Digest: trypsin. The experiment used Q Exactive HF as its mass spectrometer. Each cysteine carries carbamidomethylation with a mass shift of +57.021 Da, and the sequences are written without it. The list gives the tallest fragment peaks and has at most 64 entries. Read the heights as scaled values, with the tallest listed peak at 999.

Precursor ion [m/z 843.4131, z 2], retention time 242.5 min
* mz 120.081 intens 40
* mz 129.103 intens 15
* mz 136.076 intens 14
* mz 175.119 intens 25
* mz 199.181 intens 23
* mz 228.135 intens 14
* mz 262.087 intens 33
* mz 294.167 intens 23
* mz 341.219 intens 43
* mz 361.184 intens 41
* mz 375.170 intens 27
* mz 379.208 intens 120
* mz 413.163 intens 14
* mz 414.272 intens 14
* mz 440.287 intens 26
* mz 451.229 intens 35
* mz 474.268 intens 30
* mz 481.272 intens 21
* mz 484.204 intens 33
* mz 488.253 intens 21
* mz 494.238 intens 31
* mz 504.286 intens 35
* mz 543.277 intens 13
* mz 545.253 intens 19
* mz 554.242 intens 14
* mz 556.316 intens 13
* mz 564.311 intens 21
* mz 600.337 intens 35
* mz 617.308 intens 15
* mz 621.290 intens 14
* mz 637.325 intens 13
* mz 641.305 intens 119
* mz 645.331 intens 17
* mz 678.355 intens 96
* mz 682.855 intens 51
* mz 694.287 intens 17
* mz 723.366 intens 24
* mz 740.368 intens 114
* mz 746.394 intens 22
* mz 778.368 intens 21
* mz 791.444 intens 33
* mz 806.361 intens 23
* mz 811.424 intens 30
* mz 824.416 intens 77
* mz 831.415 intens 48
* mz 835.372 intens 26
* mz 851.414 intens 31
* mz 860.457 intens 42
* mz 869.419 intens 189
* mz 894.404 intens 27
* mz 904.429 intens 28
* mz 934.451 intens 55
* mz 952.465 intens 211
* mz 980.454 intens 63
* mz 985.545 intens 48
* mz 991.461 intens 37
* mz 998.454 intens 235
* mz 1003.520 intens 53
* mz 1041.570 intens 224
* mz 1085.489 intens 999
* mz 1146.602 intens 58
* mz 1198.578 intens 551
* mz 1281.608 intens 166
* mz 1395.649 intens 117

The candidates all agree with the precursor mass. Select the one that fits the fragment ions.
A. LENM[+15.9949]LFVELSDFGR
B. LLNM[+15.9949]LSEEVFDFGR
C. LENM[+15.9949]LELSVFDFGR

B fits best. b and y ions matched to peaks: 4 for A, 11 for B and 6 for C.

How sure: firm
Matched peaks: imm F = 120.081, y1 = 175.119, a2 = 199.181, int. LN = 228.135, int. NM[+15.9949] = 262.087, b3 = 341.219, int. LNM[+15.9949] = 375.170, y3 = 379.208, b4 = 488.253, y4 = 494.238, y5 = 641.305, y6 = 740.368, y13-17^2+ = 778.368, y7-18 = 851.414, y7 = 869.419, y8-18 = 980.454, y8 = 998.454, y9 = 1085.489, y10 = 1198.578, y11-64 = 1281.608, y12-64 = 1395.649